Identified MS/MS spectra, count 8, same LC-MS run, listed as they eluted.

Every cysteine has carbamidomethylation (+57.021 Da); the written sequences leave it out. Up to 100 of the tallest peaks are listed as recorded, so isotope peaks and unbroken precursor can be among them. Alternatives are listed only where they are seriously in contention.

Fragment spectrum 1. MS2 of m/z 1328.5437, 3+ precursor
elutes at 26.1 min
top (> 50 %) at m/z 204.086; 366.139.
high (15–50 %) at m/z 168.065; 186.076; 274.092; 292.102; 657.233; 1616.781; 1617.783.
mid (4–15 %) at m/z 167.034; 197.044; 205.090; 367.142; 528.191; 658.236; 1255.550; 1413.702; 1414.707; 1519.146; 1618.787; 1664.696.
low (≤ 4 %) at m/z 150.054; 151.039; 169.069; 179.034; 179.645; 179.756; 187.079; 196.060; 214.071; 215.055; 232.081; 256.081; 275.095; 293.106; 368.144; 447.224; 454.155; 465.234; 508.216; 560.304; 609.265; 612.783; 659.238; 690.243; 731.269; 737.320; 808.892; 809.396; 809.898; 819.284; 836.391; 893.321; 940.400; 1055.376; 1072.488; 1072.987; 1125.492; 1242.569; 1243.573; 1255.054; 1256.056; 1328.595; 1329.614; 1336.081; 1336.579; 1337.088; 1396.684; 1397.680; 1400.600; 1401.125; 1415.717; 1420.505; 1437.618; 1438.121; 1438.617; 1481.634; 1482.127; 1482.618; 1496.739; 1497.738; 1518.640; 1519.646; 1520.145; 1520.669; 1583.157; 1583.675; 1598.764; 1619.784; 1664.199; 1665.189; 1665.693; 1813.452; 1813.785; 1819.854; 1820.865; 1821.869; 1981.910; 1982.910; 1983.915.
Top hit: ITYSIVQTN(+2569.90)CSK [90%]
Fragment annotation: 508.216 y4, 609.265 y5 +T, 836.391 y7 +VQ, 465.234 b4, 447.224 b4-18, 560.304 b5-18, 168.065 HexNAc-2H2O, 186.076 HexNAc-H2O, 204.086 HexNAc, 274.092 NeuAc-H2O, 292.102 NeuAc, 366.139 HexHexNAc, 528.191 Hex2HexNAc, 657.233 HexHexNAcNeuAc, 808.892 Y1(2+), 1072.488 Y4(2+), 1413.702 Y0, 1616.781 Y1, 1819.854 Y2, 1981.910 Y3, 169.069 HexNAc-2H2O iso1, 187.079 HexNAc-H2O iso1, 205.090 HexNAc iso1, 275.095 NeuAc-H2O iso1, 293.106 NeuAc iso1, 367.142 HexHexNAc iso1, 368.144 HexHexNAc iso2, 658.236 HexHexNAcNeuAc iso1, 659.238 HexHexNAcNeuAc iso2, 809.396 Y1(2+) iso1, 809.898 Y1(2+) iso2, 1072.987 Y4(2+) iso1, 1414.707 Y0 iso1, 1415.717 Y0 iso2, 1617.783 Y1 iso1, 1618.787 Y1 iso2, 1619.784 Y1 iso3, 1820.865 Y2 iso1, 1821.869 Y2 iso2, 1982.910 Y3 iso1, 1983.915 Y3 iso2

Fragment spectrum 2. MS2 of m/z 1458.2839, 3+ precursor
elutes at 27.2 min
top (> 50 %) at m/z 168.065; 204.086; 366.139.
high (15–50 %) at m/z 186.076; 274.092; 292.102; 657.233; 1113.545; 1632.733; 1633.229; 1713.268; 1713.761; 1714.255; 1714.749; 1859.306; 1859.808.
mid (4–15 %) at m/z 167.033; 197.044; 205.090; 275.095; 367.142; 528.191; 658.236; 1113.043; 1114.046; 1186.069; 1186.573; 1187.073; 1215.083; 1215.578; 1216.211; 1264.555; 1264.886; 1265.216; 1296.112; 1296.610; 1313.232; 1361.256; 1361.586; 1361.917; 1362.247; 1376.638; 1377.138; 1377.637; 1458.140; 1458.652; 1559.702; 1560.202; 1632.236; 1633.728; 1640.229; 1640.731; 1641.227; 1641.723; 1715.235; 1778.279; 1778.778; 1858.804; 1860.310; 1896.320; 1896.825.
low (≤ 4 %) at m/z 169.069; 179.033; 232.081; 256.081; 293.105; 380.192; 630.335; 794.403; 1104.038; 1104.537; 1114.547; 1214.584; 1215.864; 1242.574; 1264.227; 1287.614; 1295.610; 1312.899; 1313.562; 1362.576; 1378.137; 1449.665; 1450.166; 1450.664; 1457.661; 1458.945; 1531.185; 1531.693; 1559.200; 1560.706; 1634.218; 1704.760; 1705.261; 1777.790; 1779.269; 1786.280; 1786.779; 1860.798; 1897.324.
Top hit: ELHHLQEQN(+2350.83)VSNAFLDK [90%]
Fragment annotation: 794.403 y7, 380.192 b3 +ELH, 630.335 b5 +HL, 168.065 HexNAc-2H2O, 186.076 HexNAc-H2O, 204.086 HexNAc, 274.092 NeuAc-H2O, 292.102 NeuAc, 366.139 HexHexNAc, 528.191 Hex2HexNAc, 657.233 HexHexNAcNeuAc, 1113.043 Y1(2+), 1186.069 Y1+Fuc(2+), 1214.584 Y2(2+), 1287.614 Y2+Fuc(2+), 1295.610 Y3(2+), 1376.638 Y4(2+), 169.069 HexNAc-2H2O iso1, 205.090 HexNAc iso1, 275.095 NeuAc-H2O iso1, 293.105 NeuAc iso1, 367.142 HexHexNAc iso1, 658.236 HexHexNAcNeuAc iso1, 1113.545 Y1(2+) iso1, 1114.046 Y1(2+) iso2, 1114.547 Y1(2+) iso3, 1186.573 Y1+Fuc(2+) iso1, 1187.073 Y1+Fuc(2+) iso2, 1215.083 Y2(2+) iso1, 1215.578 Y2(2+) iso2, 1296.112 Y3(2+) iso1, 1296.610 Y3(2+) iso2, 1377.138 Y4(2+) iso1, 1377.637 Y4(2+) iso2, 1378.137 Y4(2+) iso3

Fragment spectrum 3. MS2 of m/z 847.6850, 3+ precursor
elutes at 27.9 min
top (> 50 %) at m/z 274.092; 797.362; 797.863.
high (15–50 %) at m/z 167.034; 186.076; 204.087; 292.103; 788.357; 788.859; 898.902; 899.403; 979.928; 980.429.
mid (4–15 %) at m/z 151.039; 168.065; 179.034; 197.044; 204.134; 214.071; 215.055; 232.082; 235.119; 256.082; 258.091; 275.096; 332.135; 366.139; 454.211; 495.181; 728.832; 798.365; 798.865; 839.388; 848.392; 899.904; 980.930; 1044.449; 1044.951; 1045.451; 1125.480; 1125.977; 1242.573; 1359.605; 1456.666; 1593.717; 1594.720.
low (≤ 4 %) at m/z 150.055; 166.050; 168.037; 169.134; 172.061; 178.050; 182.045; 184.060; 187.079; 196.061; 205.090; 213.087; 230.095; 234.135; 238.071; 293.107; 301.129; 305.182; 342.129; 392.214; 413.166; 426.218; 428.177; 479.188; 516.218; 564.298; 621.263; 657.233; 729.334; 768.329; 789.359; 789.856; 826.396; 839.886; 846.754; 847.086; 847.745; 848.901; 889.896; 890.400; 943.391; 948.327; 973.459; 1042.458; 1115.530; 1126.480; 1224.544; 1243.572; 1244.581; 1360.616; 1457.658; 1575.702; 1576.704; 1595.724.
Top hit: HPDEAAFFDTASTGK and O-linked sugar of composition HexNAc1Hex1NeuAc2 (+947.323 Da), position not fixed by the fragments [90%]
Fragment annotation: 204.134 y2 +GK, 305.182 y3 +T, 392.214 y4 +S, 564.298 y6 +TA, 826.396 y8 +FD, 973.459 y9 +F, 1115.530 y11 +AA, 1359.605 y13 +DE, 1456.666 y14 +P, 728.832 y14(2+), 235.119 b2 +HP, 479.188 b4 +DE, 621.263 b6 +AA, 768.329 b7 +F, 332.135 b3-18, 168.065 HexNAc-2H2O, 186.076 HexNAc-H2O, 204.087 HexNAc, 274.092 NeuAc-H2O, 292.103 NeuAc, 366.139 HexHexNAc, 657.233 HexHexNAcNeuAc, 797.362 Y0(2+), 898.902 Y1(2+), 1593.717 Y0, 213.087 PD internal, 342.129 PDE internal, 413.166 PDEA internal, 187.079 HexNAc-H2O iso1, 205.090 HexNAc iso1, 275.096 NeuAc-H2O iso1, 293.107 NeuAc iso1, 729.334 y14(2+) iso1, 797.863 Y0(2+) iso1, 798.365 Y0(2+) iso2, 798.865 Y0(2+) iso3, 899.403 Y1(2+) iso1, 899.904 Y1(2+) iso2, 1360.616 y13 iso1, 1457.658 y14 iso1, 1594.720 Y0 iso1, 1595.724 Y0 iso2

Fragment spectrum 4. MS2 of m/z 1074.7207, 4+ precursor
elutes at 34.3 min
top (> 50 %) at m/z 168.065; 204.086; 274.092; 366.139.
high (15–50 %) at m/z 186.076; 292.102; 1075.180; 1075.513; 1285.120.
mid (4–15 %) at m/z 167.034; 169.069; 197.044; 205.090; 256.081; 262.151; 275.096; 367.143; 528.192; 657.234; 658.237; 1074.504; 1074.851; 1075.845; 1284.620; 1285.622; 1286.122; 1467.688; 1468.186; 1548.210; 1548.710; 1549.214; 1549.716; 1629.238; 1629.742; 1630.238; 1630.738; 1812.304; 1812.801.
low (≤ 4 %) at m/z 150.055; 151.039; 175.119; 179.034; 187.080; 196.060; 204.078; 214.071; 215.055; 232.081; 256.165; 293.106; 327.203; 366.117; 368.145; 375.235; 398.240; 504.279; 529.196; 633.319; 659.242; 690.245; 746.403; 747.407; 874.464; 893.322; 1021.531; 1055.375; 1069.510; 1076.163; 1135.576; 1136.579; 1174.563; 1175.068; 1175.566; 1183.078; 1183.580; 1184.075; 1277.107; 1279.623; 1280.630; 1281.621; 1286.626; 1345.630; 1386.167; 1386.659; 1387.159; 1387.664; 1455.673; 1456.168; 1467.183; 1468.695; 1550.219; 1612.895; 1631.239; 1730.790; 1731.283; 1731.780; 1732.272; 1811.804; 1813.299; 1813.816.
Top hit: AALAAFNAQNNGSNFQLEEISR carrying about 1931 Da of N-glycan of unsettled composition [90%]
Fragment annotation: 175.119 y1 +R, 262.151 y2 +S, 375.235 y3 +I, 504.279 y4 +E, 633.319 y5 +E, 746.403 y6 +L, 874.464 y7 +Q, 1021.531 y8 +F, 1135.576 y9 +N, 1279.623 y11 +GS, 256.165 b3 +AAL, 327.203 b4 +A, 398.240 b5 +A, 1069.510 b11-17, 168.065 HexNAc-2H2O, 186.076 HexNAc-H2O, 204.086 HexNAc, 366.139 HexHexNAc, 528.192 Hex2HexNAc, 1183.078 Y0(2+), 1284.620 Y1(2+), 1386.167 Y2(2+), 1467.183 Y3(2+), 1548.210 Y4(2+), 1629.238 Y5(2+), 169.069 HexNAc-2H2O iso1, 187.080 HexNAc-H2O iso1, 205.090 HexNAc iso1, 367.143 HexHexNAc iso1, 368.145 HexHexNAc iso2, 529.196 Hex2HexNAc iso1, 747.407 y6 iso1, 1136.579 y9 iso1, 1183.580 Y0(2+) iso1, 1184.075 Y0(2+) iso2, 1280.630 y11 iso1, 1285.120 Y1(2+) iso1, 1285.622 Y1(2+) iso2, 1286.122 Y1(2+) iso3, 1386.659 Y2(2+) iso1, 1387.159 Y2(2+) iso2, 1387.664 Y2(2+) iso3, 1467.688 Y3(2+) iso1, 1468.186 Y3(2+) iso2, 1468.695 Y3(2+) iso3, 1548.710 Y4(2+) iso1, 1549.214 Y4(2+) iso2, 1549.716 Y4(2+) iso3, 1629.742 Y5(2+) iso1, 1630.238 Y5(2+) iso2, 1630.738 Y5(2+) iso3

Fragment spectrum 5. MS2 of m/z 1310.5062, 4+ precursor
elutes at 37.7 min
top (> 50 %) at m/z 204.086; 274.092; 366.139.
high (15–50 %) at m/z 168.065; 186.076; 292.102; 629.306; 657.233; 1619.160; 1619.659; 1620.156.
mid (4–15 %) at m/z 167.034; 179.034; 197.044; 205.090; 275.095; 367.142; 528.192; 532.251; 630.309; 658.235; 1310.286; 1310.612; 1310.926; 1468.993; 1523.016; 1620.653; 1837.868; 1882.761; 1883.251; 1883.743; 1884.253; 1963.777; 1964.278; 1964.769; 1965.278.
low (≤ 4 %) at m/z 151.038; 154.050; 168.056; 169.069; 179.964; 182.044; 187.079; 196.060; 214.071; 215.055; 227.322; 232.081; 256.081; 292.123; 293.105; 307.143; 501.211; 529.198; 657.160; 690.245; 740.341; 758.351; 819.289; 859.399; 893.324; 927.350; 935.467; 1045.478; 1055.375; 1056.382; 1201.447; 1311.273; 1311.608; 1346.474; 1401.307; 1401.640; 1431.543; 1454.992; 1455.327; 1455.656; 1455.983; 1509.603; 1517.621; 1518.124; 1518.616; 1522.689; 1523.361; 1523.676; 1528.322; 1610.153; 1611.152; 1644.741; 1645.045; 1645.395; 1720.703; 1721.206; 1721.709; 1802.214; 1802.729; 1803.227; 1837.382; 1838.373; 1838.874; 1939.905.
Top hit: SPYEMFGDEEVM(+15.99)CLNGN(+2204.77)WTEPPQCK [90%]
Fragment annotation: 307.143 y2 +CK, 532.251 y4 +PQ, 629.306 y5 +P, 758.351 y6 +E, 859.399 y7 +T, 1045.478 y8 +W, 927.350 b8, 1431.543 b12, 740.341 y6-18, 168.065 HexNAc-2H2O, 186.076 HexNAc-H2O, 204.086 HexNAc, 274.092 NeuAc-H2O, 292.102 NeuAc, 366.139 HexHexNAc, 528.192 Hex2HexNAc, 657.233 HexHexNAcNeuAc, 1517.621 Y0(2+), 1619.160 Y1(2+), 1720.703 Y2(2+), 1882.761 Y4(2+), 1963.777 Y5(2+), 169.069 HexNAc-2H2O iso1, 187.079 HexNAc-H2O iso1, 205.090 HexNAc iso1, 275.095 NeuAc-H2O iso1, 293.105 NeuAc iso1, 367.142 HexHexNAc iso1, 529.198 Hex2HexNAc iso1, 630.309 y5 iso1, 658.235 HexHexNAcNeuAc iso1, 1518.124 Y0(2+) iso1, 1518.616 Y0(2+) iso2, 1619.659 Y1(2+) iso1, 1620.156 Y1(2+) iso2, 1620.653 Y1(2+) iso3, 1721.206 Y2(2+) iso1, 1721.709 Y2(2+) iso2, 1883.251 Y4(2+) iso1, 1883.743 Y4(2+) iso2, 1884.253 Y4(2+) iso3, 1964.278 Y5(2+) iso1, 1964.769 Y5(2+) iso2, 1965.278 Y5(2+) iso3

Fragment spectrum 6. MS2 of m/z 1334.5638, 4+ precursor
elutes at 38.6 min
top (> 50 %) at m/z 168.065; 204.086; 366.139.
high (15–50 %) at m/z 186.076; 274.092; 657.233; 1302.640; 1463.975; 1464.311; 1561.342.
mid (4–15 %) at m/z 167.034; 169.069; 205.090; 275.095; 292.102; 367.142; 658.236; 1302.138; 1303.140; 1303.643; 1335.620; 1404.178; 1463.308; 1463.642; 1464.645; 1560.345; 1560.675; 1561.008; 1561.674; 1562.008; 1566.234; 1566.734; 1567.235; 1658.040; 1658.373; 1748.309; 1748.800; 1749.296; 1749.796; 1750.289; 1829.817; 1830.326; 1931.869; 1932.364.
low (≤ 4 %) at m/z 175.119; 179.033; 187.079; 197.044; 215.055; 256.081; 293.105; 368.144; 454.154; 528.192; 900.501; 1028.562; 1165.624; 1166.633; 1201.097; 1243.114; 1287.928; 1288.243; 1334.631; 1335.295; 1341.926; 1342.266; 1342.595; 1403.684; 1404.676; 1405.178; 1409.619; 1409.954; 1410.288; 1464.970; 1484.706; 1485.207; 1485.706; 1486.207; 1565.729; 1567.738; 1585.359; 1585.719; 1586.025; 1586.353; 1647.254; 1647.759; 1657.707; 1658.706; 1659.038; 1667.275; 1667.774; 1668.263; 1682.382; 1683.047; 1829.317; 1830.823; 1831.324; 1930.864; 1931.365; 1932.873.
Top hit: FN(+2935.04)LTETSEAEIHQSFQHLLR [90%]
Fragment annotation: 175.119 y1 +R, 900.501 y7, 1028.562 y8 +Q, 1165.624 y9 +H, 168.065 HexNAc-2H2O, 186.076 HexNAc-H2O, 204.086 HexNAc, 274.092 NeuAc-H2O, 292.102 NeuAc, 366.139 HexHexNAc, 528.192 Hex2HexNAc, 657.233 HexHexNAcNeuAc, 1302.138 Y1(2+), 1403.684 Y2(2+), 1484.706 Y3(2+), 1565.729 Y4(2+), 169.069 HexNAc-2H2O iso1, 187.079 HexNAc-H2O iso1, 205.090 HexNAc iso1, 275.095 NeuAc-H2O iso1, 293.105 NeuAc iso1, 367.142 HexHexNAc iso1, 368.144 HexHexNAc iso2, 658.236 HexHexNAcNeuAc iso1, 1166.633 y9 iso1, 1302.640 Y1(2+) iso1, 1303.140 Y1(2+) iso2, 1303.643 Y1(2+) iso3, 1404.178 Y2(2+) iso1, 1404.676 Y2(2+) iso2, 1405.178 Y2(2+) iso3, 1485.207 Y3(2+) iso1, 1485.706 Y3(2+) iso2, 1486.207 Y3(2+) iso3, 1566.234 Y4(2+) iso1, 1566.734 Y4(2+) iso2, 1567.235 Y4(2+) iso3

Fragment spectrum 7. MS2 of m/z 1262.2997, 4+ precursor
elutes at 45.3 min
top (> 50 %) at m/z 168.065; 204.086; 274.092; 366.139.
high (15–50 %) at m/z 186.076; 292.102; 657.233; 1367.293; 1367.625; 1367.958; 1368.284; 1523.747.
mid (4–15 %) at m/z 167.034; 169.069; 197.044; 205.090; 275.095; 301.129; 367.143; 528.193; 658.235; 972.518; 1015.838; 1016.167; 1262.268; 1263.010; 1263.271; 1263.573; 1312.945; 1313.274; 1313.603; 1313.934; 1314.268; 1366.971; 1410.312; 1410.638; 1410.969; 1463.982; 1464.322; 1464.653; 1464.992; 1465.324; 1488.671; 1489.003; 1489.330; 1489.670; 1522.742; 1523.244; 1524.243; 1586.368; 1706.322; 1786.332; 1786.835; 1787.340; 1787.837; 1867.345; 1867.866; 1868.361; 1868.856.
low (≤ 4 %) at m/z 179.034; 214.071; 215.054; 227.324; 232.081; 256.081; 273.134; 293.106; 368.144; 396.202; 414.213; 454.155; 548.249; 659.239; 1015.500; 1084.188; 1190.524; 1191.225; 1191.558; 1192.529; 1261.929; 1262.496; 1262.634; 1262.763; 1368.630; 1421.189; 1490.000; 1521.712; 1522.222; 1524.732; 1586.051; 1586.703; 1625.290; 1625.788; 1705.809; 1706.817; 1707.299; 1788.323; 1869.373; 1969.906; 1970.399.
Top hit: HYLMWGLSSDFWGEKPN(+2204.77)LSYIIGK [90%]
Fragment annotation: 301.129 b2 +HY, 414.213 b3 +L, 273.134 b4(2+) +M, 1190.524 b10, 396.202 b3-18, 168.065 HexNAc-2H2O, 186.076 HexNAc-H2O, 204.086 HexNAc, 274.092 NeuAc-H2O, 292.102 NeuAc, 366.139 HexHexNAc, 528.193 Hex2HexNAc, 657.233 HexHexNAcNeuAc, 1015.500 Y1(3+), 1191.225 Y4(3+), 1421.189 Y0(2+), 1522.742 Y1(2+), 1786.332 Y4(2+), 169.069 HexNAc-2H2O iso1, 205.090 HexNAc iso1, 275.095 NeuAc-H2O iso1, 293.106 NeuAc iso1, 367.143 HexHexNAc iso1, 368.144 HexHexNAc iso2, 658.235 HexHexNAcNeuAc iso1, 659.239 HexHexNAcNeuAc iso2, 1015.838 Y1(3+) iso1, 1016.167 Y1(3+) iso2, 1191.558 Y4(3+) iso1, 1523.244 Y1(2+) iso1, 1523.747 Y1(2+) iso2, 1524.243 Y1(2+) iso3, 1786.835 Y4(2+) iso1, 1787.340 Y4(2+) iso2, 1787.837 Y4(2+) iso3

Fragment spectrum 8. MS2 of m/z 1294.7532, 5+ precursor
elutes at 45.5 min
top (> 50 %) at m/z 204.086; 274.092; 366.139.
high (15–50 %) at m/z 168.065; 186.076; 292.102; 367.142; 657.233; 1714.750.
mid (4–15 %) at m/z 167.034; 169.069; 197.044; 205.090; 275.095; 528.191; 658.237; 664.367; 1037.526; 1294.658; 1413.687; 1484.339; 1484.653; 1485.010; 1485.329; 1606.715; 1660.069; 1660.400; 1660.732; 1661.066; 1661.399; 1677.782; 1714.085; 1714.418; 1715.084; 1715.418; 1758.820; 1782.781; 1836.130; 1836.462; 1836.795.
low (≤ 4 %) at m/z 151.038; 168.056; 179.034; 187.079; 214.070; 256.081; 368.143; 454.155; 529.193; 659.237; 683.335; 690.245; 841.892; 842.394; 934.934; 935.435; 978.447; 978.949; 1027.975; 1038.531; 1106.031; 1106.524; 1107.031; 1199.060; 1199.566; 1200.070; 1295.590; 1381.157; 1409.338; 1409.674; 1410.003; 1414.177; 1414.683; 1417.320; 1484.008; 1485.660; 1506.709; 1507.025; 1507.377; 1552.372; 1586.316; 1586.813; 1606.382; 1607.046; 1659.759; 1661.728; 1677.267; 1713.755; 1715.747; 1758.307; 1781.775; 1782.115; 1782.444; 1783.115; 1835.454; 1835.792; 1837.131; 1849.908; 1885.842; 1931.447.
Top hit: GDSGGPLVCMDANN(+2221.79)VTYVWGVVSWGENCGKPEFPGVYTK as its M+1 isotope [90%]
Fragment annotation: 664.367 y6, 1037.526 y9 +PEF, 841.892 y15(2+), 934.934 y16(2+) +W, 978.447 y17(2+) +S, 1027.975 y18(2+) +V, 1106.031 y20(2+) +GV, 1199.060 y21(2+) +W, 683.335 b8, 168.065 HexNAc-2H2O, 186.076 HexNAc-H2O, 204.086 HexNAc, 274.092 NeuAc-H2O, 292.102 NeuAc, 366.139 HexHexNAc, 528.191 Hex2HexNAc, 657.233 HexHexNAcNeuAc, 1484.008 Y1(3+), 1713.755 Y5(3+), 169.069 HexNAc-2H2O iso1, 187.079 HexNAc-H2O iso1, 205.090 HexNAc iso1, 275.095 NeuAc-H2O iso1, 367.142 HexHexNAc iso1, 368.143 HexHexNAc iso2, 529.193 Hex2HexNAc iso1, 658.237 HexHexNAcNeuAc iso1, 659.237 HexHexNAcNeuAc iso2, 842.394 y15(2+) iso1, 935.435 y16(2+) iso1, 978.949 y17(2+) iso1, 1038.531 y9 iso1, 1106.524 y20(2+) iso1, 1107.031 y20(2+) iso2, 1199.566 y21(2+) iso1, 1200.070 y21(2+) iso2, 1484.339 Y1(3+) iso1, 1714.085 Y5(3+) iso1, 1714.418 Y5(3+) iso2, 1714.750 Y5(3+) iso3

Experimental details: Sample details: material: plasma. Protease for the digest: trypsin. Fragmentation by HCD.